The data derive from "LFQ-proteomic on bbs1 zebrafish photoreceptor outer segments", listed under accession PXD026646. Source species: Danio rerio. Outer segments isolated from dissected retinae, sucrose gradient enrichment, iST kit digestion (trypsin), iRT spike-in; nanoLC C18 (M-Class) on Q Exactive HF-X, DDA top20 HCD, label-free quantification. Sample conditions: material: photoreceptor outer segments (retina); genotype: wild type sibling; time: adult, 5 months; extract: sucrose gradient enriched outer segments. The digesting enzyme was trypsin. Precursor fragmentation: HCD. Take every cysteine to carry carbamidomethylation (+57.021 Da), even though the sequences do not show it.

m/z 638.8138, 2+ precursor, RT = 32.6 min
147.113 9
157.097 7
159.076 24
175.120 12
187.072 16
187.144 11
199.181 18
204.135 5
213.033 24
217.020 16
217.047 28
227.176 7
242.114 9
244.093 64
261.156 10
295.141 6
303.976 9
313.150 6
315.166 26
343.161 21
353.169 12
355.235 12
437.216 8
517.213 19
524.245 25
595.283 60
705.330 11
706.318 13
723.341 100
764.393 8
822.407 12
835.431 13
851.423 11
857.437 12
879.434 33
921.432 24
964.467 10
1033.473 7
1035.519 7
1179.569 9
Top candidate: PGSAEATTMGIGGK
Certainty: 0.90
Chemical formula: C52H89N15O20S
Calculated monoisotopic mass: 1275.6129 Da
Intensity explained: 13%
Backbone bonds with an ion: 8 of 13
Protein match: Cannabinoid receptor-interacting protein 1a (cnrip1a, Q6DBX3)
Residues: 54-67
Species: Danio rerio
Observed mass: 1275.613 Da
Annotation: 147.113: y1, 204.135: y2, 242.114: b3, 261.156: y3, 295.141: b4-18, 313.150: b4, 764.393: y8, 835.431: y9, 964.467: y10, 1035.519: y11, 1179.569: y13